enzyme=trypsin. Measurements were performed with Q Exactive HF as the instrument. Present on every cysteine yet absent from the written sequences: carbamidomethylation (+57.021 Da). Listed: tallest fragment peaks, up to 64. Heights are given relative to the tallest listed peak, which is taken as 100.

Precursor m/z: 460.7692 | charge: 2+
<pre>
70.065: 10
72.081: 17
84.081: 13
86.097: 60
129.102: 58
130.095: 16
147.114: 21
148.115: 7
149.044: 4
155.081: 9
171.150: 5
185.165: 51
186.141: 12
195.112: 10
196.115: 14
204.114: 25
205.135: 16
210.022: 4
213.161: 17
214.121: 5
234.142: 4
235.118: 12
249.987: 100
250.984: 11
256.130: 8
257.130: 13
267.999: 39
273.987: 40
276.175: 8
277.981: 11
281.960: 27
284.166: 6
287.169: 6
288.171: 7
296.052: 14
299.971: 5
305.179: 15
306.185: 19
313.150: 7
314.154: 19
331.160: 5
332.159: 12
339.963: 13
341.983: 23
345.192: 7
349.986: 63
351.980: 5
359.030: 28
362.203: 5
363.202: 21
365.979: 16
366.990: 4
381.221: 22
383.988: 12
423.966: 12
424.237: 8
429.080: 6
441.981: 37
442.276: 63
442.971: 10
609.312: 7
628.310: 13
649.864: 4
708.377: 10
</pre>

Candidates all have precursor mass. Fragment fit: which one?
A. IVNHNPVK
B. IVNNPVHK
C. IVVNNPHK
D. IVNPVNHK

C.

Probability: 98%
What each peak is:
70.065	immonium P
72.081	immonium V
84.081	immonium K-NH3
86.097	immonium L/I
129.102	y(1)-H2O
147.114	y(1)
185.165	a(2)
213.161	b(2)
284.166	y(2)
381.221	y(3)
609.312	y(5)
708.377	y(6)